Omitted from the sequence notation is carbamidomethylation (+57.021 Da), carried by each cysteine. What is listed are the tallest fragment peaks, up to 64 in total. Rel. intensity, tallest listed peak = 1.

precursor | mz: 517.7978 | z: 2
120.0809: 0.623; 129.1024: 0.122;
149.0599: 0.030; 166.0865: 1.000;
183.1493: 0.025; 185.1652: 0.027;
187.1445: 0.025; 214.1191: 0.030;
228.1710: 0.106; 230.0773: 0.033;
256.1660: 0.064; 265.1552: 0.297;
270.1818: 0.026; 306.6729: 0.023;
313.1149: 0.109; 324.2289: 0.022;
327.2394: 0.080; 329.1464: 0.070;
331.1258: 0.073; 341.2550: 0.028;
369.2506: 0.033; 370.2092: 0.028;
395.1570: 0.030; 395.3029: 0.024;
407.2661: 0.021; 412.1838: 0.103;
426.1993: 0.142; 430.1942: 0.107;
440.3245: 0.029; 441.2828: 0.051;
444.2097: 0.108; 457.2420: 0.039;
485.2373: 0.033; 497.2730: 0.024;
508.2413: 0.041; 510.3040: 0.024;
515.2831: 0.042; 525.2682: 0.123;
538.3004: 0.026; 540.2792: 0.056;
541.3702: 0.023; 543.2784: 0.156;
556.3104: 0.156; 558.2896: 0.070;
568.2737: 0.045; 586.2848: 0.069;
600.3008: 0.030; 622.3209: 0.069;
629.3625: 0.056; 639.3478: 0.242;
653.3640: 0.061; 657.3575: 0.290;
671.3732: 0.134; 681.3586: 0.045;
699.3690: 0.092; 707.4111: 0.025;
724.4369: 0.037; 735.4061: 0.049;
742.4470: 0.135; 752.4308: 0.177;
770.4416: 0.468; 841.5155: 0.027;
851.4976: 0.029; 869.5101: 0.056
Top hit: VKVNDTIVF
Reliability: 0.99
Modified residues: none; Formula: C48H79N11O14; Theoretical neutral mass: 1033.5808 Da; Error: +0.2 ppm; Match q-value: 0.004; From protein: Small ribosomal subunit protein eS4 (rps-4, Q9N3X2); Measured neutral mass: 1033.581 Da; Cleavage: one end was not made by the enzyme; Order not shown by the fragments: V1-K2
Peak annotations: {"y1": 166.0865, "y2": 265.1552, "b2": 228.1710, "b3": 327.2394, "b4": 441.2828, "b5": 556.3104, "b6": 657.3575, "b7": 770.4416, "b8": 869.5101, "b5-H2O": 538.3004, "b6-H2O": 639.3478, "b7-H2O": 752.4308, "b8-H2O": 851.4976, "a6": 629.3625, "a7": 742.4470, "a8": 841.5155, "internal VN": 214.1191, "internal ND": 230.0773, "internal NDT-H2O": 313.1149, "internal VND": 329.1464, "internal NDT": 331.1258, "internal VNDT": 430.1942, "internal NDTI": 444.2097, "internal KVND": 457.2420, "Imm-F": 120.0809}

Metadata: The biological source of the sample is Caenorhabditis elegans. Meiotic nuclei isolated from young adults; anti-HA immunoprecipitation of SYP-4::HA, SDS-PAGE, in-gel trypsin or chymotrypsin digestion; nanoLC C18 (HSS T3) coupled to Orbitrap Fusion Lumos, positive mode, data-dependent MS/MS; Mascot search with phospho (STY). Sample conditions: strain: syp-4::ha(ie29); gfp::cosa-1(meIs8); genotype: HA-tagged SYP-4, GFP-tagged COSA-1; material: meiotic nuclei from germline; time: young adult (48 hours after L1); medium: peptone-enriched nematode growth medium with E. coli OP50; treatment: bait: anti-HA antibody (SYP-4::HA); extract: anti-HA immunoprecipitation, in-gel digestion. Digest: chymotrypsin.